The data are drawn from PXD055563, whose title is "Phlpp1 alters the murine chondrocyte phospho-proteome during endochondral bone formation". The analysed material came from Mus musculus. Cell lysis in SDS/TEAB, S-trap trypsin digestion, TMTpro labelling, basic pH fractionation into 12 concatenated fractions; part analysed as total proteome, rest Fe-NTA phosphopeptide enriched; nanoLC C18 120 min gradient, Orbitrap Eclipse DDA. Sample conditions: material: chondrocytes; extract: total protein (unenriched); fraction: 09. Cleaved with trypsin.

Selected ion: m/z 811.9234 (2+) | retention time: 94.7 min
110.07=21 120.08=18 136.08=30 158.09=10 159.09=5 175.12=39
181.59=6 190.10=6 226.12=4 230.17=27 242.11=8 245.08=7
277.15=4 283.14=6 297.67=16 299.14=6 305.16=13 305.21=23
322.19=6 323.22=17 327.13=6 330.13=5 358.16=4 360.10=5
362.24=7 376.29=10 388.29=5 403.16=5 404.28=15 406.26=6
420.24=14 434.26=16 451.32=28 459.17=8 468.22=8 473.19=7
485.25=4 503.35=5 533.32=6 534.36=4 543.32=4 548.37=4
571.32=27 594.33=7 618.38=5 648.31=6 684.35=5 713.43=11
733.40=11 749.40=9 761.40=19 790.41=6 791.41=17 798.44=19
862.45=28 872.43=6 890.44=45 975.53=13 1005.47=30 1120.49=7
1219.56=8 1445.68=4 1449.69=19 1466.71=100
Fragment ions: 175.12 y1 +R, 322.19 y2 +F, 485.25 y3 +Y, 648.31 y4 +Y, 761.40 y5 +I, 890.44 y6 +E, 1005.47 y7 +D, 1120.49 y8 +D, 1219.56 y9 +V, 404.28 b1 +[TMTpro]-V, 503.35 b2 +V, 618.38 b3 +D, 733.40 b4 +D, 862.45 b5 +E, 975.53 b6 +I, 158.09 y1-NH3, 305.16 y2-NH3, 468.22 y3-NH3, 872.43 y6-H2O, 376.29 a1, 330.13 VDD internal, 358.16 DEI internal, 360.10 DDE internal, 459.17 VDDE internal, 473.19 DDEI internal, 120.08 Imm-F, 136.08 Imm-Y, 305.21 tag ion
Rank 1: [TMTpro]-VVDDEIYYFR
Confidence: 0.99
PTMs: a TMTpro tag on the N-terminus
Calculated monoisotopic mass: 1621.8313 Da
Share of listed intensity explained: 46%
Backbone bonds with an ion: 9 of 9
Taxon: Mus musculus